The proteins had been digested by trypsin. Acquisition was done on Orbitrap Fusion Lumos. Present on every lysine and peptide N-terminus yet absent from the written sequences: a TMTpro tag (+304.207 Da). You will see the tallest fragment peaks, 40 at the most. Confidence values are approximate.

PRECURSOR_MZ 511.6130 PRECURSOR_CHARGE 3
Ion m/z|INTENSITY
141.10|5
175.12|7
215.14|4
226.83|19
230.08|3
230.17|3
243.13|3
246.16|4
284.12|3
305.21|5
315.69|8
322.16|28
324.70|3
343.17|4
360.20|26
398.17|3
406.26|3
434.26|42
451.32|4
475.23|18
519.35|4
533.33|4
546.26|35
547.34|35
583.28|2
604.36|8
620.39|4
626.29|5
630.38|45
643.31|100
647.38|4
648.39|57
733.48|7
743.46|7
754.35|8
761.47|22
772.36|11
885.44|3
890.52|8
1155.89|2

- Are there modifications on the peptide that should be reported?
  No, none.

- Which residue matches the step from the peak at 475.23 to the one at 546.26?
  A gap of 71.03 fits alanine (A), residue mass 71.04.

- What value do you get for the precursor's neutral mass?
  (m/z − 1.00728) × 3 = 1531.817 Da.

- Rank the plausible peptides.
  1. EITLEPADNAR, 99%

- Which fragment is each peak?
  175.12 = y1 | 215.14 = internal IT | 230.08 = internal DN | 243.13 = internal LE | 246.16 = y2 | 284.12 = internal PAD | 305.21 = cleaved tag | 322.16 = y6^2 | 343.17 = y3-17 | 360.20 = y3 | 398.17 = internal PADN | 406.26 = a1 | 434.26 = b1 | 475.23 = y4 | 519.35 = a2 | 546.26 = y5 | 547.34 = b2 | 620.39 = a3 | 626.29 = y6-17 | 630.38 = b3-18 | 643.31 = y6 | 648.39 = b3 | 733.48 = a4 | 743.46 = b4-18 | 754.35 = y7-18 | 761.47 = b4 | 772.36 = y7 | 885.44 = y8 | 890.52 = b5

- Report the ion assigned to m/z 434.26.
  The ion b1 gives the peak at m/z 434.26; it corresponds to the first residue (E), charge 1+.

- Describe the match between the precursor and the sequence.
  The calculated m/z is 511.6128, so the error is +0.3 ppm.

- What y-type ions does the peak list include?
  y1, y2, y3, y4, y5, y6, y7 and y8.